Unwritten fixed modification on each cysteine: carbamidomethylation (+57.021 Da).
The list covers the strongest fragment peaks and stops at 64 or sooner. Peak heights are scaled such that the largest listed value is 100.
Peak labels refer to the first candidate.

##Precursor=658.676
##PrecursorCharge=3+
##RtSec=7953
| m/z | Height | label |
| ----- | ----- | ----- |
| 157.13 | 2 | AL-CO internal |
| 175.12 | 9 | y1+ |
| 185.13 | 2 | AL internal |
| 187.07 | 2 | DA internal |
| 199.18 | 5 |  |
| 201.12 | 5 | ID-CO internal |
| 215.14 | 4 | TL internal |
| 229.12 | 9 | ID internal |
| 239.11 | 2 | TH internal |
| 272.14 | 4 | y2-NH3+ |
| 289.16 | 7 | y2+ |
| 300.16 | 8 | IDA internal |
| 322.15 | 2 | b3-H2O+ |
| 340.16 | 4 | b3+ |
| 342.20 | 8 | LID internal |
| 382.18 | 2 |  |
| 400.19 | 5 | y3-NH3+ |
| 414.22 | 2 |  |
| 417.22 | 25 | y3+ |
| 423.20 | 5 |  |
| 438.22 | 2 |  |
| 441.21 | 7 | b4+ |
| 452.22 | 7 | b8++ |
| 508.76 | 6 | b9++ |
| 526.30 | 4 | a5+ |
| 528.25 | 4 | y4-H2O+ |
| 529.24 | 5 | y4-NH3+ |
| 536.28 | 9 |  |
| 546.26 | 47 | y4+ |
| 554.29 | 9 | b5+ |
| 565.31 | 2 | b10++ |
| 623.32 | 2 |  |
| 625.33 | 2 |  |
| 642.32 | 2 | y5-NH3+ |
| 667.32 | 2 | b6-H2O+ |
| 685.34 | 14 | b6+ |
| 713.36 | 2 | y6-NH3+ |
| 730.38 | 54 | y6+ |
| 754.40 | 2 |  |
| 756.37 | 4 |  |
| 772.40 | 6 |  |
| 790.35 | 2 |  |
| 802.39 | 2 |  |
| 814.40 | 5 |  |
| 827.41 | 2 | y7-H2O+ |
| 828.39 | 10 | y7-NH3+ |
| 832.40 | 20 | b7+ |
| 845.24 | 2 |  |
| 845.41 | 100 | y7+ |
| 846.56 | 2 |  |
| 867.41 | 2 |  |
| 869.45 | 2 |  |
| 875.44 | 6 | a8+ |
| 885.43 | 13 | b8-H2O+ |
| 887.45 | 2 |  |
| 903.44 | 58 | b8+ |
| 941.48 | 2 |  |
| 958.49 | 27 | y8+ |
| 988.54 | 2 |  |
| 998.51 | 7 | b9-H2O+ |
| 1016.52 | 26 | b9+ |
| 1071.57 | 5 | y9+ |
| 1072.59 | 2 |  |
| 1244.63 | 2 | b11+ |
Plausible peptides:
1. TTHTLMFALIDALEQNR [99%]
Calculated monoisotopic mass: 1973.0040 Da; Intensity explained: 89%; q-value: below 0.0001; Protein's organism: Bdellovibrio bacteriovorus; Neutral mass: 1973.006 Da

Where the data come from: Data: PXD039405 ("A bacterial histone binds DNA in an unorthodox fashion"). Sample conditions: organism: Bdellovibrio bacteriovorus; material: cells; extract: whole cell extract; method: Q Exactive, HCD, 120 min gradient. Protein cleavage by trypsin. MS/MS fragmentation: HCD.